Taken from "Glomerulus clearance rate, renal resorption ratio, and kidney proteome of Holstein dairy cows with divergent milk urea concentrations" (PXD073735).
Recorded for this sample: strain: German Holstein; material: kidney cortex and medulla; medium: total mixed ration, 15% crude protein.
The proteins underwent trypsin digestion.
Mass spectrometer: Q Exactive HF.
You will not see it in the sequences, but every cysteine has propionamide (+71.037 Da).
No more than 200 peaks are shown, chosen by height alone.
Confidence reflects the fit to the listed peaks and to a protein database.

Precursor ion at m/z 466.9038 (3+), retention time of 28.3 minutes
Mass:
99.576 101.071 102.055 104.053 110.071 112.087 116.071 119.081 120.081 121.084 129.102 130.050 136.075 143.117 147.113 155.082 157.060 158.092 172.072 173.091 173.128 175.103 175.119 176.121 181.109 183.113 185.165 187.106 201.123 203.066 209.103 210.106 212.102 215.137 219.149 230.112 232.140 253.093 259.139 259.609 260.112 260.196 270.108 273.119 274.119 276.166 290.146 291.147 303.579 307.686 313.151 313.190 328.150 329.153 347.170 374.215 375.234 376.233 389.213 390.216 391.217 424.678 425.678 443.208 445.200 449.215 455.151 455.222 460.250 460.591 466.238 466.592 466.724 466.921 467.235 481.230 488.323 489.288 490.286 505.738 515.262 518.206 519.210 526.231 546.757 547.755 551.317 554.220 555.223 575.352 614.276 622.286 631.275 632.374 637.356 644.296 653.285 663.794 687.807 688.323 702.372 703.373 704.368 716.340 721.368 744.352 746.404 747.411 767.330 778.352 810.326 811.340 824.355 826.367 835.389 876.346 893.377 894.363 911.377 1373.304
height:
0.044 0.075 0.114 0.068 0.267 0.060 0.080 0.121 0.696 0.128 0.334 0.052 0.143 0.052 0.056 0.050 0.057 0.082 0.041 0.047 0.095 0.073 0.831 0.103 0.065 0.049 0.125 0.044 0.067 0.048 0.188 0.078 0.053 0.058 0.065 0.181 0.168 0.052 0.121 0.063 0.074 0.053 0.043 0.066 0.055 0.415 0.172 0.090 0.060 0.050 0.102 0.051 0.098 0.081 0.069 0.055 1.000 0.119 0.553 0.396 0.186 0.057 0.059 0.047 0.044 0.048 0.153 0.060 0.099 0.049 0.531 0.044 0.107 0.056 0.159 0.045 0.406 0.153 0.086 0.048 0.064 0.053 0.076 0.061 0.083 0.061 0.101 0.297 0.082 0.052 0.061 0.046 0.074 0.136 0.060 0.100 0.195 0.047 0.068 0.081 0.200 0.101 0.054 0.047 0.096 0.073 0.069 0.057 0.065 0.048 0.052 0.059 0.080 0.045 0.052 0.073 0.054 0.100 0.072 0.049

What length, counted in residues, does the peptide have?
Residues: 13.

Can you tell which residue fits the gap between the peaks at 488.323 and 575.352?
Subtraction gives 87.029, which matches the residue mass of serine (S) (87.032).

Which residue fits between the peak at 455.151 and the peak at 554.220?
The spacing of 99.069 matches valine (V), whose residue mass is 99.068.

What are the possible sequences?
SDDHVVNGSLVTR (0.99)

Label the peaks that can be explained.
  110.071 Imm-H
  112.087 Imm-R-NH3
  158.092 y1-NH3+
  175.119 y1+
  176.121 y1+ iso1
  203.066 b2+
  259.139 y2-NH3+
  276.166 y2+
  307.686 y6-H2O++
  375.234 y3+
  455.151 b4+
  488.323 y4+
  554.220 b5+
  555.223 b5+ iso1
  575.352 y5+
  632.374 y6+
  653.285 b6+
  746.404 y7+
  747.411 y7+ iso1
  767.330 b7+
  824.355 b8+
  893.377 b9-H2O+
  894.363 b9-NH3+
  911.377 b9+